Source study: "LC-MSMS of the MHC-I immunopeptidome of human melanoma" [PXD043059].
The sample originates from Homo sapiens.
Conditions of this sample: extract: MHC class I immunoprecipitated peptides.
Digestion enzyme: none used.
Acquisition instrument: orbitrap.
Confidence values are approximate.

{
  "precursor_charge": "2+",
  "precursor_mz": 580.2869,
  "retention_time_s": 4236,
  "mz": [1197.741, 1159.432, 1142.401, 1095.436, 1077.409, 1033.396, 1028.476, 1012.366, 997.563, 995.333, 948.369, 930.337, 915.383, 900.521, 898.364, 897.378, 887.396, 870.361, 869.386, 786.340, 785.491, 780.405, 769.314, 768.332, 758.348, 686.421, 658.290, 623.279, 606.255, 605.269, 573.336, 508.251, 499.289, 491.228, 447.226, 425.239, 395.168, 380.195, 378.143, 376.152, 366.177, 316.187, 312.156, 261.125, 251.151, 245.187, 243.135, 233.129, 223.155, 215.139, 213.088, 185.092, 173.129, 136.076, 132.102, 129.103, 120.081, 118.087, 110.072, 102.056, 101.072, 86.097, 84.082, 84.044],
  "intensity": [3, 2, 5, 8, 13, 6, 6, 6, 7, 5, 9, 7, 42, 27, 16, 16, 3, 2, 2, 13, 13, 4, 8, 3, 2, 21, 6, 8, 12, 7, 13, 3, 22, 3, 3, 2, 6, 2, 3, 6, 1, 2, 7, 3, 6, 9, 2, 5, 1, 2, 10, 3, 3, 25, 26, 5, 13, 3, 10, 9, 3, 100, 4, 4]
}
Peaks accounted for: y1 132.102; y2 245.187; b3 395.168; b4 508.251; b5 623.279; b6 786.340; b7 915.383; b8 1028.476; b3-NH3 378.143; b4-NH3 491.228; b5-H2O 605.269; b5-NH3 606.255; b6-H2O 768.332; b6-NH3 769.314; b7-H2O 897.378; b7-NH3 898.364; a1 101.072; a6 758.348; a7 887.396; int(EI-CO) 215.139; int(HL-CO) 223.155; int(EI) 243.135; int(HL) 251.151; int(HLD) 366.177; int(EHL) 380.195; imm. E-H2O 84.044; imm. L/I 86.097; imm. E 102.056; imm. H 110.072; imm. Y 136.076
Peptide call: QEHLDYEII, probability 0.99
PTMs: none
Chemical formula: C52H78N12O18
Intensity explained: 59%
Bonds covered: 6 of 8
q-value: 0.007
Observed mass: 1158.559 Da
Residues whose order the peaks leave open: Q1-H3
Probably mixed in: YPDVLTRPSL, charge 2, m/z 580.82; its peaks: b2 261.125; y3 316.187; b3 376.152; y5 573.336; y6 686.421; y7 785.491; y8 900.521; y9 997.563